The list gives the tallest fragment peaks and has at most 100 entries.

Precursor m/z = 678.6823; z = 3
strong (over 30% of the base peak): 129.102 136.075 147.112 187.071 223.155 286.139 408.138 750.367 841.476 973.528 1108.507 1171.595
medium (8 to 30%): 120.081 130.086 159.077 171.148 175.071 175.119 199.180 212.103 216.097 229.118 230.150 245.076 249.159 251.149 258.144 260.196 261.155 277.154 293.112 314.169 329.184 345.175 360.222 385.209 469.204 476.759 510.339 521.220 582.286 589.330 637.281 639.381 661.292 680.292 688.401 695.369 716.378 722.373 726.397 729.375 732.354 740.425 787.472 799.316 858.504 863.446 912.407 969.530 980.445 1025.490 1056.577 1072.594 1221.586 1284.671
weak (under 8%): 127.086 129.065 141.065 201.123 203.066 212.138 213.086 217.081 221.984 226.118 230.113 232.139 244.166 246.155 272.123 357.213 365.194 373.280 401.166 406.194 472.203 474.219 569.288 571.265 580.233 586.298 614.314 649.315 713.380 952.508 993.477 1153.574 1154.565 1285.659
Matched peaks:
- 129.10: y1-H2O
- 130.09: y1-NH3
- 136.08: imm. Y
- 147.11: y1
- 212.14: b2-H2O
- 230.15: b2
- 260.20: y2
- 345.18: b3
- 373.28: y3
- 406.19: EYL internal
- 408.14: DEY internal
- 469.20: TTEH internal
- 474.22: b4
- 476.76: y8-NH3²⁺
- 510.34: y4
- 521.22: DEYL internal
- 586.30: y10²⁺
- 637.28: b5
- 639.38: y5
- 722.37: a6
- 732.35: b6-H2O
- 740.43: y6
- 750.37: b6
- 841.48: y7
- 863.45: b7
- 952.51: y8-NH3
- 969.53: y8
- 1056.58: y9
- 1153.57: y10-H2O
- 1154.57: y10-NH3
- 1171.60: y10
- 1284.67: y11
Top candidate: TKDEYLIN(+0.98)SQTTEHIIK (99%)
Modifications: deamidation on N8
Precursor error: -3.3 ppm
Backbone bonds with an ion: 15 of 16
From protein: Isoleucine--tRNA ligase, mitochondrial (Iars2, Q8BIJ6)
Position in protein: 539-555
Taxon: Mus musculus

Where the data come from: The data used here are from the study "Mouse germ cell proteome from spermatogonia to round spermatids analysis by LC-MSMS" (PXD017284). Organism of origin: Mus musculus. Recorded for this sample: material: male germ cells; time: round spermatids; fraction: fraction 1. Peptides were produced with trypsin as the protease. Instrument: Q Exactive HF; fragmentation: HCD.